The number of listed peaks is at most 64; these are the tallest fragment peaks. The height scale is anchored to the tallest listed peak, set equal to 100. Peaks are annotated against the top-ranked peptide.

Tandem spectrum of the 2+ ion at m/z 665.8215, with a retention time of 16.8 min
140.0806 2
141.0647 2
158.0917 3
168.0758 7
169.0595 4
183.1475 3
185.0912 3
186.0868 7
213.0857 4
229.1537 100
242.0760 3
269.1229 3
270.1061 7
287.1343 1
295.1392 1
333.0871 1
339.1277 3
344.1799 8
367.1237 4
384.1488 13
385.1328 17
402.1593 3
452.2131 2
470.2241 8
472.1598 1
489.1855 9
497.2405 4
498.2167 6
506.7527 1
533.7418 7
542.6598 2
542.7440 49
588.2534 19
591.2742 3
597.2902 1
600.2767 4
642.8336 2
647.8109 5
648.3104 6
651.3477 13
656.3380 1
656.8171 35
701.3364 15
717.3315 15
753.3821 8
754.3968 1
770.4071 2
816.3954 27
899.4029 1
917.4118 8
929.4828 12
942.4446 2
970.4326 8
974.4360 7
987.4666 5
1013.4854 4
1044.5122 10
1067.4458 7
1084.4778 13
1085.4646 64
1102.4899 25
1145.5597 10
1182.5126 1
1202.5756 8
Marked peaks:
y2 229.1537
y3 344.1799
y6 717.3315
y7 816.3954
y8 929.4828
y9 1044.5122
y10 1145.5597
y11 1202.5756
b2 186.0868
b3 287.1343
b4 402.1593
b7 770.4071
b9 987.4666
b10 1102.4899
b11++ 600.2767
b2-H2O 168.0758
b2-NH3 169.0595
b3-H2O 269.1229
b3-NH3 270.1061
b4-H2O 384.1488
b4-NH3 385.1328
b5-H2O 497.2405
b5-NH3 498.2167
b6-NH3 597.2902
b7-NH3 753.3821
b9-NH3 970.4326
b10-H2O 1084.4778
b10-NH3 1085.4646
b10-H2O++ 542.7440
b11-NH3 1182.5126
b11-H2O++ 591.2742
a2 158.0917
parent-H2O++ 656.8171
int(DP-CO) 185.0912
int(DP) 213.0857
int(GC(+57.02)D) 333.0871
int(RGC(+57.02)D) 489.1855
Candidate sequences:
1) QGTDIVRGC(+57.02)DPL (confidence 0.99)
Mods: carbamidomethylation on C9 | Elemental formula: C54H91N17O20S | Calculated mass: 1329.6347 Da | Bond coverage: 10 of 11 | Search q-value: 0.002 | Protein: ADAMTS-like protein 2 (Adamtsl2, Q7TSK7) | Species: Mus musculus | Observed mass: 1329.628 Da

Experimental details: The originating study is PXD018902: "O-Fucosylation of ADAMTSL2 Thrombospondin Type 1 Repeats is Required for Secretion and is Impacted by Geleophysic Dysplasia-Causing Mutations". Organism: Mus musculus. Sample details: strain: HEK293T (expression host); material: purified recombinant ADAMTSL2-Myc-6xHis protein. Protease used: chymotrypsin. Instrument: Q Exactive; fragmentation: HCD.